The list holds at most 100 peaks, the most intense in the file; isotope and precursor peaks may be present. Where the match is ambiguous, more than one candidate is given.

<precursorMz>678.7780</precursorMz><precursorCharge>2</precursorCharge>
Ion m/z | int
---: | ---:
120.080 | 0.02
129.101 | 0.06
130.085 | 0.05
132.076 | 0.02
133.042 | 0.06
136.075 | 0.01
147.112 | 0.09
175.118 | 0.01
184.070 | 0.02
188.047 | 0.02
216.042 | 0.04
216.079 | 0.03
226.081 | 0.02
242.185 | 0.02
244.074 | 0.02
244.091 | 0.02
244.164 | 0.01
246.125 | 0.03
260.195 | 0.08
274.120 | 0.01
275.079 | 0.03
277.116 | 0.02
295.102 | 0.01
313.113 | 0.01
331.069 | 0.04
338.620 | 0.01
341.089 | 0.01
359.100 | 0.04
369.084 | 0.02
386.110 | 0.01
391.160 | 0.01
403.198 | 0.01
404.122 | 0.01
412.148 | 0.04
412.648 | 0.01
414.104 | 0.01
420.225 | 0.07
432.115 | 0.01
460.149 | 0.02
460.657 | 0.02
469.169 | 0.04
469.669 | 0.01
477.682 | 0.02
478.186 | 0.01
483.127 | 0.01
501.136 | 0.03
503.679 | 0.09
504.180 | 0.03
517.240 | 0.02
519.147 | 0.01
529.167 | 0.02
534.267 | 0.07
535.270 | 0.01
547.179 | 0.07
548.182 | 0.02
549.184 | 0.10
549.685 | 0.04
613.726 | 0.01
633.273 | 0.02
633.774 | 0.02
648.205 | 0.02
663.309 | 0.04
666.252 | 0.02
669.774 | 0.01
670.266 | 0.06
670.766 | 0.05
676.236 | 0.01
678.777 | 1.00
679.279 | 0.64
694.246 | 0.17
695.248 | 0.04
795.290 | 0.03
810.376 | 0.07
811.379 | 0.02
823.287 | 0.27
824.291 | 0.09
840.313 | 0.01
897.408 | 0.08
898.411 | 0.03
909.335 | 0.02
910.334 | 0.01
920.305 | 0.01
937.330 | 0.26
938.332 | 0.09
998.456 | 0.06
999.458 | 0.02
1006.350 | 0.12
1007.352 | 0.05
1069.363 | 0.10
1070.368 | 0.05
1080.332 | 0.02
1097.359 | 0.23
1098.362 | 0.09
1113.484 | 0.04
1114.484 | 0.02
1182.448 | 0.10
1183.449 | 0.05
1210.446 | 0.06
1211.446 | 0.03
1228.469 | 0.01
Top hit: no peptide assigned

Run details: The proteins underwent trypsin digestion. Spectra from Orbitrap Fusion Lumos, fragmentation method HCD.